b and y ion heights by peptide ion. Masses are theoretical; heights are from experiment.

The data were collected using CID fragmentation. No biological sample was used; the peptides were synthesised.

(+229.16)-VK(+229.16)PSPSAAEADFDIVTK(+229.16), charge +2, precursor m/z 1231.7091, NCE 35
376.28 <18> [y1]
477.32 <29> [y2]
576.39 <24> [y3]
598.87 <8> [b8++]
663.40 <9> [b9++]
686.50 <93> [b2]
689.48 <85> [y4]
698.91 <8> [b10++]
704.88 <2> [y11++]
756.43 <22> [b11++]
783.55 <2> [b3]
796.92 <3> [y13++]
804.50 <10> [y5]
829.96 <7> [b12++]
840.44 <2> [y14++]
870.58 <19> [b4]
887.47 <70> [b13++]
888.96 <5> [y15++]
944.02 <17> [b14++]
951.57 <88> [y6]
967.63 <2> [b5]
993.55 <14> [b15++]
1044.07 <9> [b16++]
1054.67 <7> [b6]
1066.60 <14> [y7]
1067.59 <100> [y16++]
1125.70 <16> [b7]
1137.64 <38> [y8]
1196.74 <16> [b8]
1266.68 <10> [y9]
1325.78 <32> [b9]
1337.71 <10> [y10]
1396.82 <12> [b10]
1408.75 <10> [y11]
1495.78 <3> [y12]
1511.85 <81> [b11]
1592.84 <28> [y13]
1658.92 <11> [b12]
1679.87 <7> [y14]
1773.94 <64> [b13]
1776.92 <96> [y15]
1887.03 <18> [b14]
1986.09 <23> [b15]

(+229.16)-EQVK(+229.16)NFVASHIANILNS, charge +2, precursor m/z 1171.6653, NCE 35
359.21 <1> [b1]
487.27 <2> [b2]
586.34 <3> [b3]
631.34 <1> [y6]
687.91 <9> [b8++]
731.43 <11> [b9++]
744.43 <1> [y7]
799.96 <46> [b10++]
856.50 <44> [b11++]
881.48 <5> [y8]
892.02 <31> [b12++]
928.53 <1> [y15++]
943.60 <8> [b4]
949.04 <89> [b13++]
968.52 <6> [y9]
992.56 <5> [y16++]
1005.58 <100> [b14++]
1039.55 <8> [y10]
1057.64 <9> [b5]
1062.12 <54> [b15++]
1119.14 <62> [b16++]
1138.62 <3> [y11]
1204.71 <8> [b6]
1285.69 <2> [y12]
1303.78 <19> [b7]
1374.81 <16> [b8]
1399.73 <2> [y13]
1461.85 <8> [b9]
1598.91 <5> [b10]
1711.99 <4> [b11]
1756.99 <1> [y14]
1783.03 <1> [b12]
1856.06 <1> [y15]

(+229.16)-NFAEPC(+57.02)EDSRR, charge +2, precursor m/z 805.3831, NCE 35
344.21 <6> [b1]
418.25 <25> [y3]
491.28 <8> [b2]
533.28 <8> [y4]
560.25 <1> [y9++]
562.32 <12> [b3]
633.78 <5> [y10++]
662.32 <2> [y5]
691.36 <100> [b4]
718.33 <27> [b10++]
788.41 <52> [b5]
919.41 <31> [y7]
948.44 <2> [b6]
1048.45 <1> [y8]
1077.49 <19> [b7]
1119.48 <4> [y9]
1192.51 <60> [b8]
1266.55 <1> [y10]
1279.55 <1> [b9]
1435.65 <59> [b10]

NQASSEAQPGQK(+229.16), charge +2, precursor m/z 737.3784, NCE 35
243.11 <2> [b2]
314.15 <2> [b3]
376.28 <8> [y1]
401.18 <3> [b4]
493.78 <2> [y7++]
504.33 <2> [y2]
537.29 <2> [y8++]
561.36 <3> [y3]
580.81 <2> [y9++]
616.33 <5> [y10++]
617.25 <8> [b6]
658.41 <100> [y4]
680.36 <4> [y11++]
688.29 <18> [b7]
786.47 <12> [y5]
816.35 <29> [b8]
857.50 <9> [y6]
913.40 <2> [b9]
986.55 <4> [y7]
1073.58 <5> [y8]
1098.48 <4> [b11]
1160.61 <5> [y9]
1231.65 <4> [y10]

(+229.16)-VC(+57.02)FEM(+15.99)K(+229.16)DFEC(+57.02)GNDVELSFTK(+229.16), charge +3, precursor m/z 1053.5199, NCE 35
329.24 <9> [b1]
376.28 <32> [y1]
477.32 <35> [y2]
489.27 <12> [b2]
624.39 <41> [y3]
635.34 <3> [b6++]
636.34 <9> [b3]
669.86 <3> [y10++]
692.85 <79> [b7++]
711.42 <85> [y4]
765.38 <32> [b4]
766.39 <24> [b8++]
824.51 <100> [y5]
830.91 <38> [b9++]
887.93 <6> [y13++]
910.92 <9> [b10++]
912.42 <9> [b5]
939.44 <15> [b11++]
945.44 <3> [y14++]
953.55 <65> [y6]
996.46 <41> [b12++]
1103.50 <47> [b14++]
1124.07 <15> [y15++]
1167.65 <62> [y8]
1197.59 <15> [y16++]
1224.57 <47> [b16++]
1262.11 <6> [y17++]
1268.08 <24> [b17++]
1269.67 <9> [b6]
1281.69 <15> [y9]
1335.65 <6> [y18++]
1338.71 <32> [y10]
1341.62 <6> [b18++]
1384.70 <21> [b7]
1392.14 <6> [b19++]
1415.66 <29> [y19++]
1498.74 <26> [y11]
1531.77 <6> [b8]
1627.78 <6> [y12]
1660.81 <6> [b9]
1774.85 <47> [y13]
1877.86 <3> [b11]
1889.88 <6> [y14]

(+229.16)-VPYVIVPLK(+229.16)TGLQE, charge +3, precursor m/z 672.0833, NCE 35
276.12 <7> [y2]
329.24 <65> [b1]
389.20 <3> [y3]
426.29 <4> [b2]
446.22 <17> [y4]
452.77 <8> [y6++]
509.31 <9> [y7++]
547.27 <39> [y5]
557.84 <100> [y8++]
589.35 <19> [b3]
607.37 <49> [y9++]
663.91 <79> [y10++]
688.42 <18> [b4]
713.45 <1> [y11++]
734.49 <97> [b9++]
785.01 <36> [b10++]
801.51 <49> [b5]
813.52 <25> [b11++]
843.51 <4> [y13++]
870.07 <84> [b12++]
900.58 <35> [b6]
904.53 <5> [y6]
934.09 <16> [b13++]
1114.67 <46> [y8]
1213.74 <2> [y9]

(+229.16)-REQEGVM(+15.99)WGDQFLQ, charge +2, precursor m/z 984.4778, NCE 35
535.29 <6> [y4]
643.37 <6> [b3]
717.34 <88> [b10++]
772.42 <25> [b4]
781.37 <25> [b11++]
854.90 <62> [b12++]
893.42 <12> [y7]
911.44 <100> [b13++]
928.50 <25> [b6]
1075.54 <12> [b7]
1261.62 <6> [b8]
1433.67 <25> [b10]

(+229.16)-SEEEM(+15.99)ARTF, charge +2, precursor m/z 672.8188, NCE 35
446.24 <2> [b2]
539.76 <2> [b7++]
575.29 <3> [b3]
590.28 <1> [b8++]
641.31 <100> [y5]
704.33 <4> [b4]
770.35 <1> [y6]
899.39 <1> [y7]

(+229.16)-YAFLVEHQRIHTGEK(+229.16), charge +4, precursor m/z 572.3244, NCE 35
267.49 <2> [y5+++]
332.20 <5> [y4++]
357.22 <1> [y7+++]
376.28 <24> [y1]
393.23 <3> [b1]
400.73 <5> [y5++]
445.59 <50> [y9+++]
457.27 <2> [y6++]
458.59 <9> [b9+++]
464.27 <11> [b2]
488.60 <9> [y10+++]
496.28 <7> [b10+++]
505.32 <16> [y2]
521.62 <21> [y11+++]
535.32 <20> [y7++]
541.97 <50> [b11+++]
545.30 <17> [b7++]
559.32 <14> [y12+++]
562.34 <39> [y3]
594.66 <4> [b13+++]
599.35 <52> [y8++]
608.34 <3> [y13+++]
609.33 <11> [b8++]
611.34 <47> [b3]
632.02 <9> [y14+++]
637.67 <22> [b14+++]
663.39 <32> [y4]
667.88 <100> [y9++]
687.38 <16> [b9++]
724.42 <97> [b4]
732.40 <82> [y10++]
743.92 <29> [b10++]
781.93 <31> [y11++]
800.45 <3> [y5]
812.45 <37> [b11++]
823.49 <34> [b5]
838.48 <2> [y12++]
913.53 <1> [y6]
947.53 <1> [y14++]
952.53 <34> [b6]
956.01 <2> [b14++]
1089.59 <2> [b7]